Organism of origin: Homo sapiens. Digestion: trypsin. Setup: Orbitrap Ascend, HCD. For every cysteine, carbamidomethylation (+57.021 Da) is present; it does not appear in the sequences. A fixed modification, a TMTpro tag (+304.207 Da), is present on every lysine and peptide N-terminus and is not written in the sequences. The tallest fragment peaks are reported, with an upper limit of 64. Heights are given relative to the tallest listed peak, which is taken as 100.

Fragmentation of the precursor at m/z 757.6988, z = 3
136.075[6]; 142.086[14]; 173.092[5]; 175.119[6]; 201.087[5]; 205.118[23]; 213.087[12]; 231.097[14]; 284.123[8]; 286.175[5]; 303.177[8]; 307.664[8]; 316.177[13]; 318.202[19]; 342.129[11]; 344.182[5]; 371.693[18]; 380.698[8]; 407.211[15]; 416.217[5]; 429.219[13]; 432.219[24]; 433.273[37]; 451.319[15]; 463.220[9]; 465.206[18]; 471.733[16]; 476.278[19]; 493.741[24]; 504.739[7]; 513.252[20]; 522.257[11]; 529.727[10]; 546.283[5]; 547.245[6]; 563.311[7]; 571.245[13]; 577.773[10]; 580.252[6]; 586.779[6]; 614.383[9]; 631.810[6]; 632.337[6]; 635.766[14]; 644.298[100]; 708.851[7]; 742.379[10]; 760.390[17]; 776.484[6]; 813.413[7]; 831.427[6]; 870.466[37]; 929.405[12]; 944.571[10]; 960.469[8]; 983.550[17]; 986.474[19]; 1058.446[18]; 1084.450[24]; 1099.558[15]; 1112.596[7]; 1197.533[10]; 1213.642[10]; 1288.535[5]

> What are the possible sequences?
- GGGSS[+79.9663]QAETELLIPDEAGR, probability 0.98

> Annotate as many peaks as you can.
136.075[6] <n/a>; 142.086[14] <n/a>; 173.092[5] <n/a>; 175.119[6] <y1>; 201.087[5] <n/a>; 205.118[23] <n/a>; 213.087[12] <n/a>; 231.097[14] <n/a>; 284.123[8] <n/a>; 286.175[5] <n/a>; 303.177[8] <y3>; 307.664[8] <n/a>; 316.177[13] <n/a>; 318.202[19] <n/a>; 342.129[11] <int(PDE)>; 344.182[5] <int(TEL)>; 371.693[18] <n/a>; 380.698[8] <n/a>; 407.211[15] <n/a>; 416.217[5] <n/a>; 429.219[13] <n/a>; 432.219[24] <y4>; 433.273[37] <n/a>; 451.319[15] <n/a>; 463.220[9] <n/a>; 465.206[18] <n/a>; 471.733[16] <n/a>; 476.278[19] <b3>; 493.741[24] <n/a>; 504.739[7] <n/a>; 513.252[20] <n/a>; 522.257[11] <n/a>; 529.727[10] <n/a>; 546.283[5] <n/a>; 547.245[6] <y5>; 563.311[7] <b4>; 571.245[13] <n/a>; 577.773[10] <n/a>; 580.252[6] <n/a>; 586.779[6] <n/a>; 614.383[9] <n/a>; 631.810[6] <n/a>; 632.337[6] <b5-H3PO4>; 635.766[14] <n/a>; 644.298[100] <y6>; 708.851[7] <n/a>; 742.379[10] <n/a>; 760.390[17] <b6-H3PO4>; 776.484[6] <n/a>; 813.413[7] <n/a>; 831.427[6] <b7-H3PO4>; 870.466[37] <y8>; 929.405[12] <b7>; 944.571[10] <n/a>; 960.469[8] <b8-H3PO4>; 983.550[17] <y9>; 986.474[19] <n/a>; 1058.446[18] <b8>; 1084.450[24] <n/a>; 1099.558[15] <n/a>; 1112.596[7] <y10>; 1197.533[10] <n/a>; 1213.642[10] <y11>; 1288.535[5] <b10>

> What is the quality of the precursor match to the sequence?
The mass error is -0.3 ppm, as the calculated m/z is 757.6990.